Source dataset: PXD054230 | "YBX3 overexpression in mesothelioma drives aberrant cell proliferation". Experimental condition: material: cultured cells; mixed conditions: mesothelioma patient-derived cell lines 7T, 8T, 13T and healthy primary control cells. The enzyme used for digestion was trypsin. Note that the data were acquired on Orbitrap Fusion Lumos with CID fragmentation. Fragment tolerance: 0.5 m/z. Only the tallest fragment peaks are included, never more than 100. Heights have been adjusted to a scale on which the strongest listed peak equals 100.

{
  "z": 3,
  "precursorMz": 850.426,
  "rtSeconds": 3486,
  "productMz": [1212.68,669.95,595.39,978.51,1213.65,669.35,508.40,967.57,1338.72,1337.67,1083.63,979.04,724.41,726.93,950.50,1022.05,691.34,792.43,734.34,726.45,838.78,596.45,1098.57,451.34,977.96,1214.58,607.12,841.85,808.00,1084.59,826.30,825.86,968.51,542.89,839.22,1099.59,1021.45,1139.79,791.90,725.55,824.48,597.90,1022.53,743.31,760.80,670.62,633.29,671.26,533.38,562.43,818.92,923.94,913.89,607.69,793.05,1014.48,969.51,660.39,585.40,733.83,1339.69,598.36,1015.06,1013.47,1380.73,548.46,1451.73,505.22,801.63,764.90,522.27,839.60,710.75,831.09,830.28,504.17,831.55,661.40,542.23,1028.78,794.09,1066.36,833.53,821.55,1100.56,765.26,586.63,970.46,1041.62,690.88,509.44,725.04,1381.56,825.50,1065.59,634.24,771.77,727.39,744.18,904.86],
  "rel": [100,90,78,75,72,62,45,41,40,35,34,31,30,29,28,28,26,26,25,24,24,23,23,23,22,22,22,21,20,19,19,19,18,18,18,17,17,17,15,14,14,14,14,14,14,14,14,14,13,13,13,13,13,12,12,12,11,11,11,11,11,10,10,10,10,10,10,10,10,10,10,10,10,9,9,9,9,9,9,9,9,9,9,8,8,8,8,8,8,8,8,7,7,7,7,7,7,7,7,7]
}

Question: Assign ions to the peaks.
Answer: y(1) = 451.34 | y(2) = 508.40 | y(3) = 595.39 | y(4) = 724.41 | y(6) = 967.57 | y(7) = 1098.57 | y(8)++ = 585.40 | y(10) = 1337.67 | y(10)++ = 669.35 | y(11)++ = 734.34 | y(13)++ = 1014.48 | b(4) = 522.27 | b(6) = 1083.63 | b(7) = 1212.68 | b(9) = 1380.73 | b(9)++ = 691.34 | b(10) = 1451.73 | b(10)++ = 726.45 | b(11)++ = 791.90 | b(14)++ = 977.96 | b(15)++ = 1021.45 | y(11)-H2O++ = 725.04 | b(4)-NH3 = 505.22 | b(5)-H2O = 633.29 | y(6)-NH3 or y(12)++ = 950.50 | y(2) isotope = 509.44 | y(3) isotope = 596.45 | y(6) isotope = 968.51 | b(6) isotope = 1084.59 | y(7) isotope = 1099.59 | b(7) isotope = 1213.65 | b(9) isotope = 1381.56

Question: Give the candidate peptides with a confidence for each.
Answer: [+42.0106]-SQYTEK[+304.2071]EPAAMDQESGK[+304.2071]
How sure: 99%

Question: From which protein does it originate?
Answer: E3 ubiquitin-protein ligase Praja-2 (PJA2, O43164), residues 2 to 18.

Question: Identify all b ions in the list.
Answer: b4, b6, b7, b9, b10, b11, b14 and b15.

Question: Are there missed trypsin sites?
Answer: No cut occurred after K6, so the count is 1.